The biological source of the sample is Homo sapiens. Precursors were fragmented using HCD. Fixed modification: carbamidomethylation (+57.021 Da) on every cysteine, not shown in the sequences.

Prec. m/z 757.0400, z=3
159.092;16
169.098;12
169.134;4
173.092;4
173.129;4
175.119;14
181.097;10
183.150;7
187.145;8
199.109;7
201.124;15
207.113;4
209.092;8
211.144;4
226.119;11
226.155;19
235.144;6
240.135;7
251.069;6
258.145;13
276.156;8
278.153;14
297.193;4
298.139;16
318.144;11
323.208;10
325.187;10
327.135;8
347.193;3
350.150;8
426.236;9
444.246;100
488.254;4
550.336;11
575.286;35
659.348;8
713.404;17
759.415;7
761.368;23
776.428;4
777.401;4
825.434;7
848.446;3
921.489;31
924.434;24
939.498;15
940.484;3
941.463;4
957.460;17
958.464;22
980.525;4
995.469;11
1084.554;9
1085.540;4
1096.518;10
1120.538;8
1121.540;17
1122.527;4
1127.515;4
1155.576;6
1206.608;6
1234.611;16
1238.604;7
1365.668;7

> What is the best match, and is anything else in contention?
1) EPPKPAGVYYATAYWMPAEK: 99%

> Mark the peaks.
| m/z | ion |
|---|---|
| 159.09 | imm. W |
| 169.10 | internal PA |
| 173.09 | internal AT |
| 199.11 | a2 |
| 209.09 | b2-H2O |
| 226.12 | internal PAG |
| 226.16 | internal PK |
| 258.15 | y2-H2O |
| 276.16 | y2 |
| 297.19 | internal KPA |
| 298.14 | internal PAE |
| 323.21 | internal PPK |
| 325.19 | internal PAGV |
| 327.14 | internal YY |
| 347.19 | y3 |
| 350.15 | internal YW |
| 426.24 | y4-H2O |
| 444.25 | y4 |
| 488.25 | internal PAGVY |
| 550.34 | internal PKPAGV |
| 575.29 | y5 |
| 659.35 | b7-H2O |
| 759.42 | b8-NH3 |
| 761.37 | y6 |
| 776.43 | b8 |
| 921.49 | b9-H2O |
| 924.43 | y7 |
| 939.50 | b9 |
| 995.47 | y8 |
| 1084.55 | b10-H2O |
| 1085.54 | b10-NH3 |
| 1096.52 | y9 |
| 1155.58 | b11-H2O |